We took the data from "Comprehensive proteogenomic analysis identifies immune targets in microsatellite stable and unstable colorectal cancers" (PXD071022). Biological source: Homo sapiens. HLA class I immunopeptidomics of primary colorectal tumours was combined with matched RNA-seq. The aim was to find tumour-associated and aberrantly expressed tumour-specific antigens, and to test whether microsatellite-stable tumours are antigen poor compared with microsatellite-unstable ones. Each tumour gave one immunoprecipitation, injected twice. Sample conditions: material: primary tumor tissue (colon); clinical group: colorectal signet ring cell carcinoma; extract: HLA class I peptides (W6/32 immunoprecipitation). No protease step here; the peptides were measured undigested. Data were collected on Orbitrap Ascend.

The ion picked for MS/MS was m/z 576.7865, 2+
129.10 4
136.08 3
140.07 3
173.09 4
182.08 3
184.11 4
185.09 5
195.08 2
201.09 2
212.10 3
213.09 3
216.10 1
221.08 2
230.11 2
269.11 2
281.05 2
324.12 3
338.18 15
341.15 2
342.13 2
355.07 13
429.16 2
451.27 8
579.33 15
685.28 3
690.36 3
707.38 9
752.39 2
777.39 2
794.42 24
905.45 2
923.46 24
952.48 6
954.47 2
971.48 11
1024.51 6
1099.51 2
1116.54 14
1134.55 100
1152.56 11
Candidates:
1. QTESQQIRY: secure
Mods: none | Elemental formula: C48H77N15O18 | Calculated mass: 1151.5571 Da | Precursor mass error: +1.2 ppm | Explained intensity: 45% | Cleavages seen: 8 of 8 | Protein's organism: Homo sapiens | Stretches of unproven order: none
Fragment assignments:
923.46	y7
794.42	y6
579.33	y4
338.18	y2
1152.56	prec
707.38	y5
451.27	y3
1024.51	y8
690.36	y5-NH3
212.10	b2-H2O
182.08	y1
685.28	b6-NH3
136.08	imm. Y
213.09	b2-NH3
777.39	y6-NH3
342.13	b3-NH3
230.11	b2
429.16	b4-NH3
954.47	b8-NH3
905.45	y7-H2O
341.15	b3-H2O
216.10	internal SQ